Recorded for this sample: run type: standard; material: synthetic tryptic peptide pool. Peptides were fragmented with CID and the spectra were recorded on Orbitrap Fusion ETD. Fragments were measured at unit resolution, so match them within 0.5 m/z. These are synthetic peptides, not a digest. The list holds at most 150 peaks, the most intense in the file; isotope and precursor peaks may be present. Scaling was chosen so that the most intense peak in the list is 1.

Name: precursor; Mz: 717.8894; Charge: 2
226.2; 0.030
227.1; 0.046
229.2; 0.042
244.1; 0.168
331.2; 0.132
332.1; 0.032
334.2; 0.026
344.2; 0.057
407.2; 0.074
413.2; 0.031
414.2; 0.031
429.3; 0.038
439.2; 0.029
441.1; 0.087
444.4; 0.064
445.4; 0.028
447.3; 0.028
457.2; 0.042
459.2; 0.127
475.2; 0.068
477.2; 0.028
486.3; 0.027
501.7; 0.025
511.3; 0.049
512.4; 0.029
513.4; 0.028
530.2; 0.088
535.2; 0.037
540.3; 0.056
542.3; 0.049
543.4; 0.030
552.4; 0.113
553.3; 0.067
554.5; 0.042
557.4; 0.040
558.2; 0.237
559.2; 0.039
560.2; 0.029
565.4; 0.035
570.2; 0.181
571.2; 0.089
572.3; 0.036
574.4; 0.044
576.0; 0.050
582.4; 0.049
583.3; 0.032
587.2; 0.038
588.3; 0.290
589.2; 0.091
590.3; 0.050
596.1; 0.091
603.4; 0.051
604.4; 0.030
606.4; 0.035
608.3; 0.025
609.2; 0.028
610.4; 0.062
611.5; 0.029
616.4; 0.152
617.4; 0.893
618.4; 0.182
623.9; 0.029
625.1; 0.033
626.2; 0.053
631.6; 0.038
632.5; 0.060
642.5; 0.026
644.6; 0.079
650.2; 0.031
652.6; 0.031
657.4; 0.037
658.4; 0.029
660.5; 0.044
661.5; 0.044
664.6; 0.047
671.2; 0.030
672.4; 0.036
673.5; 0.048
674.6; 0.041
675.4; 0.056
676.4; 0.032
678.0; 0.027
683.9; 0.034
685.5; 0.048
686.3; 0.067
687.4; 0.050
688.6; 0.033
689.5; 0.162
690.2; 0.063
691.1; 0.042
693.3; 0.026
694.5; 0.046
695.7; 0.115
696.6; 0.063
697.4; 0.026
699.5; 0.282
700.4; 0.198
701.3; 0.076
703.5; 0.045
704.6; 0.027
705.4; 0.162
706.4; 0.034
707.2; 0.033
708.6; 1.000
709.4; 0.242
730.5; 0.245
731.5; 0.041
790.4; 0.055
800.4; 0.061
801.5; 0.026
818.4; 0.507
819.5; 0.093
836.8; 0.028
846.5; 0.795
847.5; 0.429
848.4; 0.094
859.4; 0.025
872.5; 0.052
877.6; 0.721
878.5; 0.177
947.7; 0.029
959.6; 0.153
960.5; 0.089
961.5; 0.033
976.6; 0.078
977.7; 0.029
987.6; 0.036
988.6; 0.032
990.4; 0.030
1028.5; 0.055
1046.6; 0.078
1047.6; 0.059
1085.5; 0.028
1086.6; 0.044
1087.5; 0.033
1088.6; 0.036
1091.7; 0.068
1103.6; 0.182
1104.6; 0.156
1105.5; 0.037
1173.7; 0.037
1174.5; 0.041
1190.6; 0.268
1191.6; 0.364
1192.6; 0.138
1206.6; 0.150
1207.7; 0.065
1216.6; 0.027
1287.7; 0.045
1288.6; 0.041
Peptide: VEDDVFIPLYPK
P(correct): 90%
Calculated mass: 1433.7442 Da
Precursor mass error: +13.9 ppm
Matched intensity: 44%
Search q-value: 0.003
Specificity: one end was not made by the enzyme
Residues the ladder does not order: V1-E2, P8-L9, P11-K12
Matched peaks: y2-18 (226.2), y2-17 (227.1), b2 (229.2), y2 (244.1), b3 (344.2), y3 (407.2), b4-18 (441.1), b4 (459.2), a5 (530.2), b5-18 (540.3), b5 (558.2), b5 13C (559.2), y5 (617.4), y5 13C (618.4), b6 (705.4), b6 13C (706.4), precursor-18(2+) (708.6), y6 (730.5), y6 13C (731.5), b7-18 (800.4), b7-18 13C (801.5), b7 (818.4), b7 13C (819.5), y7 (877.6), y7 13C (878.5), y8-17 (959.6), y8-17 13C (960.5), y8 (976.6), y8 13C (977.7), b9 (1028.5), b10-18 (1173.7), b10 (1191.6), b10 13C (1192.6), y10 (1206.6), y10 13C (1207.7)